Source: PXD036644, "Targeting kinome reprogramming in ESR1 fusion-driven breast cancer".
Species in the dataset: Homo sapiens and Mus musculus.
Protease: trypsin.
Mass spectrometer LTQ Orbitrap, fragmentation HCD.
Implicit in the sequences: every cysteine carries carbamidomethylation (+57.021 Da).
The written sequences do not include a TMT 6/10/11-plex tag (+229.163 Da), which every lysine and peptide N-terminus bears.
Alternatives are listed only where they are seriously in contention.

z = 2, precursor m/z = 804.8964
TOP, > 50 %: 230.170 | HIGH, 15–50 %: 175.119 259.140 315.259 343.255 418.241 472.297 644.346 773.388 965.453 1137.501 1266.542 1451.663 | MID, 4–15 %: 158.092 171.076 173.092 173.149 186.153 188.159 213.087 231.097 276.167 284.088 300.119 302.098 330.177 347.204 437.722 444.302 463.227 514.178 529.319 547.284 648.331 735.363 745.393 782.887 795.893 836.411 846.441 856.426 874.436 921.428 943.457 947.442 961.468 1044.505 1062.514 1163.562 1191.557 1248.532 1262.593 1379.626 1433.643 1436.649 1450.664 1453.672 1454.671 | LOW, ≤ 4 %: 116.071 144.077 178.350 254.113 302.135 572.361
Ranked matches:
#1 IEGDETSTEAATR (0.99)
Modifications: only the fixed ones
Formula: C62[13C]4H110N17[15N]O28
Theoretical neutral mass: 1607.7841 Da
Intensity explained: 82%
Backbone bonds with an ion: 12 of 12
Neutral mass: 1607.778 Da
Stretches of unproven order: none
Peaks accounted for: 175.12 (y1), 276.17 (y2), 347.20 (y3), 418.24 (y4), 547.28 (y5), 648.33 (y6), 735.36 (y7), 836.41 (y8), 965.45 (y9), 1137.50 (y11), 1266.54 (y12), 343.26 (b1), 472.30 (b2), 529.32 (b3), 644.35 (b4), 773.39 (b5), 874.44 (b6), 961.47 (b7), 1062.51 (b8), 1191.56 (b9), 1262.59 (b10), 158.09 (y1-NH3), 259.14 (y2-NH3), 330.18 (y3-NH3), 947.44 (y9-H2O), 1248.53 (y12-H2O), 856.43 (b6-H2O), 943.46 (b7-H2O), 1044.51 (b8-H2O), 315.26 (a1), 444.30 (a2), 745.39 (a5), 846.44 (a6), 1163.56 (a9), 795.89 (precursor-H2O++), 173.09 (AT internal), 213.09 (ET-H2O internal), 231.10 (ET internal), 284.09 (EGD-H2O internal), 302.10 (EGD internal), 302.14 (TEA internal), 230.17 (intact tag)